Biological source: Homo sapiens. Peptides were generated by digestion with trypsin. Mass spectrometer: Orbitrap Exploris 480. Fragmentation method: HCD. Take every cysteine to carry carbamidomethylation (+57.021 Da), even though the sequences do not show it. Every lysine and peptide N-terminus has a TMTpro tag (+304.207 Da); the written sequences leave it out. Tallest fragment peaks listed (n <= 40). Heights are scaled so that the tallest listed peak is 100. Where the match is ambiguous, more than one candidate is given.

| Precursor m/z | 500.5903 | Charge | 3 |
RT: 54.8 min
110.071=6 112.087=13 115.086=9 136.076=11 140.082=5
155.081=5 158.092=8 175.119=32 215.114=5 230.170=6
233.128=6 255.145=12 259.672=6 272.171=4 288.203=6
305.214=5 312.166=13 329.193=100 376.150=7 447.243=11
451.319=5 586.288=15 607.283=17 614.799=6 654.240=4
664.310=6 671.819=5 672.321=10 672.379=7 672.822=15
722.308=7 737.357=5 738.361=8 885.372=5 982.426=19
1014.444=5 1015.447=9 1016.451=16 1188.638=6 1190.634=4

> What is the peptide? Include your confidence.
GRPYDYN(deam)GPR, 99%

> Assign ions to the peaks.
112.087 is imm R-NH3 | 136.076 is imm Y | 155.081 is int GP | 158.092 is y1-NH3 | 175.119 is y1 | 255.145 is y2-NH3 | 259.672 is b2^2+ | 272.171 is y2 | 305.214 is whole tag | 312.166 is y3-NH3 | 329.193 is y3 | 376.150 is int PYD | 447.243 is b5^2+ | 586.288 is b7^2+ | 607.283 is y5 | 614.799 is b8^2+ | 654.240 is int PYDYN(deam) | 722.308 is y6 | 885.372 is y7 | 982.426 is y8